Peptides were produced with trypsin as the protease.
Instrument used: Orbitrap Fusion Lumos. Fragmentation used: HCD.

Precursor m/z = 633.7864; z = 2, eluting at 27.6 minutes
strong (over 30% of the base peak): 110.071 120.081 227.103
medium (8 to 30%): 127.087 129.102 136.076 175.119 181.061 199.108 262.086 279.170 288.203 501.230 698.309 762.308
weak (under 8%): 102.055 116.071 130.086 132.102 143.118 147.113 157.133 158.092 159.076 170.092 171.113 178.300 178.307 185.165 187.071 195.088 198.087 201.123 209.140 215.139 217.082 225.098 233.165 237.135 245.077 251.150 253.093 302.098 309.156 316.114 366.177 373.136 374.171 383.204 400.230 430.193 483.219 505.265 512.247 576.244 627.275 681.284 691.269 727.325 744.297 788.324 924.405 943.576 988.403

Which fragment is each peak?
y1 132.102 | y2 279.170 | y4 505.265 | b2 262.086 | b5 576.244 | b6 691.269 | b7 762.308 | b9 988.403 | b2-CH4SO 198.087 | b4-CH4SO 383.204 | b5-CH4SO 512.247 | b6-CH4SO 627.275 | b7-CH4SO 698.309 | b7-H2O 744.297 | b9-CH4SO 924.405 | int GED 302.098 | int EDA 316.114 | int GEDA 373.136 | int PEF 374.171 | int KGED 430.193 | imm(E) 102.055 | imm(F) 120.081

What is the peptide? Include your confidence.
  NM[Oxidation]KGEDAPEFL (confident)